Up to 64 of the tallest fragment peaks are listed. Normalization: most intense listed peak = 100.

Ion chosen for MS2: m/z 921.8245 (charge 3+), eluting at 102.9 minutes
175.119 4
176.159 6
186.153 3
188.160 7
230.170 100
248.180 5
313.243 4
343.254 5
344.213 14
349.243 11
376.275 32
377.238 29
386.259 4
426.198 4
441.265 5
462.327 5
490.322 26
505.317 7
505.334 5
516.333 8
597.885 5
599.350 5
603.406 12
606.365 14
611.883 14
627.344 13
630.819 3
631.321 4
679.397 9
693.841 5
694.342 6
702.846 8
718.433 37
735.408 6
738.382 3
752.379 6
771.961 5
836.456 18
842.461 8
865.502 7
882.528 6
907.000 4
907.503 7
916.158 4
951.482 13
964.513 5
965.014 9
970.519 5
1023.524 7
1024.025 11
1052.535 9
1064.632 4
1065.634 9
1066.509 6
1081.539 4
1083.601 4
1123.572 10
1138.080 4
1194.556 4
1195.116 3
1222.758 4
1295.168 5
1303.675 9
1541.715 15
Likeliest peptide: [+229.1629]-FLIDFK[+229.1629]PSYQDDTETEK[+229.1629] (99%)
Elemental formula: C118[13C]12H198N23[15N]3O39 | Intensity explained: 64% | Stretches of unproven order: P7-Q10
Peak labels: {"whole tag": 230.170, "a1": 349.243, "y1": 376.275, "b1": 377.238, "a2": 462.327, "b2": 490.322, "y2": 505.317, "int. FK[+229.1629]": 505.334, "b3": 603.406, "y3": 606.365, "b6++": 611.883, "b4": 718.433, "y4": 735.408, "y5": 836.456, "b5": 865.502, "b11++": 907.000, "b11++ M+1": 907.503, "p-NH3+++": 916.158, "y6": 951.482, "b12++": 964.513, "b12++ M+1": 965.014, "y13++": 1023.524, "y13++ M+1": 1024.025, "y7": 1066.509, "b6": 1222.758, "y11": 1541.715}

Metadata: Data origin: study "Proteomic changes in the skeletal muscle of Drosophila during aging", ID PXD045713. The analysed material came from Drosophila melanogaster. Sample details: run type: fraction series; strain: w1118; material: thorax (skeletal muscle), male; mixed conditions: age 1 week and 8 weeks; fraction: 6. Digestion enzyme: trypsin. Instrument used: Orbitrap Fusion. Fragmentation used: HCD.